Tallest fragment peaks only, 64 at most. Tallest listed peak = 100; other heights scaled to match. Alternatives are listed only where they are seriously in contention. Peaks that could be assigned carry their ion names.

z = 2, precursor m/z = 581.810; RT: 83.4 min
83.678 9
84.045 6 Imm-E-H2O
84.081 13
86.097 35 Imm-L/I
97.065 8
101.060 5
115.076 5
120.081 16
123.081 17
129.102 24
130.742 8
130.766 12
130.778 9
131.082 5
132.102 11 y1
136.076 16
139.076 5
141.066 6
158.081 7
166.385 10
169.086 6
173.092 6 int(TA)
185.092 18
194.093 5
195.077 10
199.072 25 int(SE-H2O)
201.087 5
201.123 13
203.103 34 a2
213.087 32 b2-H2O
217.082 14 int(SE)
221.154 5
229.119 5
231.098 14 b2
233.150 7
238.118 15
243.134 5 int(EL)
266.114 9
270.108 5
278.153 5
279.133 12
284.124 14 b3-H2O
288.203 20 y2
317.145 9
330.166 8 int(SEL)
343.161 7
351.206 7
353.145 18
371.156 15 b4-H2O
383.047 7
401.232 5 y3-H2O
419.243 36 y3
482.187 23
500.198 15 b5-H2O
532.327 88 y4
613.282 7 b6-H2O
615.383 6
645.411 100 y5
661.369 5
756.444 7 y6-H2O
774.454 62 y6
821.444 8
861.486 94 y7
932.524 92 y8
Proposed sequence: ETASELLMRL
Match probability: 0.99
Modifications: none; Theoretical neutral mass: 1161.6064 Da; Intensity explained: 66%; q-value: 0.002; Protein: Spectrin beta chain, non-erythrocytic 1 (SPTBN1, Q01082); Protein's organism: Homo sapiens; Measured neutral mass: 1161.605 Da; Residues whose order the peaks leave open: E1-T2

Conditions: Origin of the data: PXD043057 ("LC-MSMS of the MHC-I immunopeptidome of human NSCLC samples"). Sample from Homo sapiens. The sample: material: lung tumor tissue; clinical group: non-small cell lung carcinoma; extract: MHC class I immunoprecipitation (W6/32), eluted peptides. Was there a digestion step? No, the peptides were measured without protease treatment. Tandem mass spectra were obtained on orbitrap.